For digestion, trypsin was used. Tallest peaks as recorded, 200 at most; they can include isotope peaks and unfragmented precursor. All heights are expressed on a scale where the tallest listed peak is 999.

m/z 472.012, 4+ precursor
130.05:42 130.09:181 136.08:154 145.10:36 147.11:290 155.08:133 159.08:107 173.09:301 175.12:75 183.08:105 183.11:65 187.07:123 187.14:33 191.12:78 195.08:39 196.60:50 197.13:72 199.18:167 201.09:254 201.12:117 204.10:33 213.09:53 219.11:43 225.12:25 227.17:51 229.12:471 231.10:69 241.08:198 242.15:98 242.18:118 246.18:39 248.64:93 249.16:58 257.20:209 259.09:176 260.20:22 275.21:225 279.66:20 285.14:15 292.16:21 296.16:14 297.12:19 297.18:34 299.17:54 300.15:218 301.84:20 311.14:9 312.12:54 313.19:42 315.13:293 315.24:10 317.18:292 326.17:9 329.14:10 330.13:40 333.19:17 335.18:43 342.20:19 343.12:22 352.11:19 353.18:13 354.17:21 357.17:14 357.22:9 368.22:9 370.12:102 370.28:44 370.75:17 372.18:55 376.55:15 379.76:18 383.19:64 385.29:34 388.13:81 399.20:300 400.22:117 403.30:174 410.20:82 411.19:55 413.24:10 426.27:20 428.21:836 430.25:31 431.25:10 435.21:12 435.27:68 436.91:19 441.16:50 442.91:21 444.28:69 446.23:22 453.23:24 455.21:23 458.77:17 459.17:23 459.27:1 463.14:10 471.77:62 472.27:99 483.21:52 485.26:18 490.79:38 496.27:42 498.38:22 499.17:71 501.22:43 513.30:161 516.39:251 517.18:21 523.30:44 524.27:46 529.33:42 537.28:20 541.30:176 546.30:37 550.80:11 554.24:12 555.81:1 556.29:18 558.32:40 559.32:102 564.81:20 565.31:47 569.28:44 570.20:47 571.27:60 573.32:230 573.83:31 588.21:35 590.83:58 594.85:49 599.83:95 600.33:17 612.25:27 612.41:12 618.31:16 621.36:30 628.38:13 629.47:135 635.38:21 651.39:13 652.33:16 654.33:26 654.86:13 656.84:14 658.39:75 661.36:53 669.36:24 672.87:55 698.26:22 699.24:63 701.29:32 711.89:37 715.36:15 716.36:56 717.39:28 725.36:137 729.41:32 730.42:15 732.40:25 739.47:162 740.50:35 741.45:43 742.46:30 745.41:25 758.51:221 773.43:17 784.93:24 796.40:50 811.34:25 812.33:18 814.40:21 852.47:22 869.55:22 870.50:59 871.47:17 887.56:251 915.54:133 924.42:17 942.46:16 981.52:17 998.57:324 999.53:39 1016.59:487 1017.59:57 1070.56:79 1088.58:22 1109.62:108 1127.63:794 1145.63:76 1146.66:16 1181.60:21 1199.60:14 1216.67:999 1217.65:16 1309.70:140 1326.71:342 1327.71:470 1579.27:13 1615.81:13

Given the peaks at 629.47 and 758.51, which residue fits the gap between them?
For a gap of 129.04, the match is glutamate (E), with residue mass 129.04.

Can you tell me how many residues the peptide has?
16 residues long.

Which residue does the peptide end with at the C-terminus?
The residue is lysine (K).

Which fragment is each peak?
y_1: 147.11
y_2: 275.21
y_3: 403.30
y_4: 516.39
y_5: 629.47
y_5(2+): 315.24
y_6: 758.51
y_6(2+): 379.76
y_7: 887.56
y_7(2+): 444.28
y_8: 1016.59
y_9(2+): 573.32
y_10: 1216.67
y_11(2+): 672.87
y_12(2+): 729.41
b_2: 229.12
b_3: 300.15
b_4: 428.21
b_5: 541.30
b_6: 669.36
y_1-17: 130.09
y_2-18: 257.20
y_3-18: 385.29
y_4-18: 498.38
y_6-18: 740.50
y_6-18(2+): 370.75
y_7-18: 869.55
y_7-18(2+): 435.27
y_9-18: 1127.63
y_9-17(2+): 564.81
y_10-18(2+): 599.83
y_10-17(2+): 600.33
y_11-17: 1327.71
y_13-17(2+): 784.93
b_4-18: 410.20
b_4-17: 411.19
b_5-17: 524.27
b_6-17: 652.33
a_2: 201.12
a_4: 400.22
a_5: 513.30
int DA-28: 159.08
int AE-28: 173.09
int AE-18: 183.08
int DA: 187.07
int IL-28: 199.18
int AE: 201.09
int IL: 227.17
int EE-28: 231.10
int EE-18: 241.08
int QI: 242.15
int LK: 242.18
int EE: 259.09
int AEE-18: 312.12
int AQI: 313.19
int DAQ: 315.13
int QAE: 329.14
int AEE: 330.13
int EEI-18: 354.17
int EEE-18: 370.12
int LKK: 370.28
int EEI: 372.18
int EEE: 388.13
int AEEE: 459.17
int EEIL: 485.26
int EEEI: 501.22
int EEEE: 517.18
y_9(2+) isotope: 573.83

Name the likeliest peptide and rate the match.
IDAQIQAEEEEILKKK, probability 99%

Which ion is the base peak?
The peak at m/z 1216.67 belongs to y_10, i.e. the last 10 residues (AEEEEILKKK), charge 1+.

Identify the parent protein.
Uncharacterized protein (SMACR_05766, A0A8S8ZQQ4), residues 122 to 137.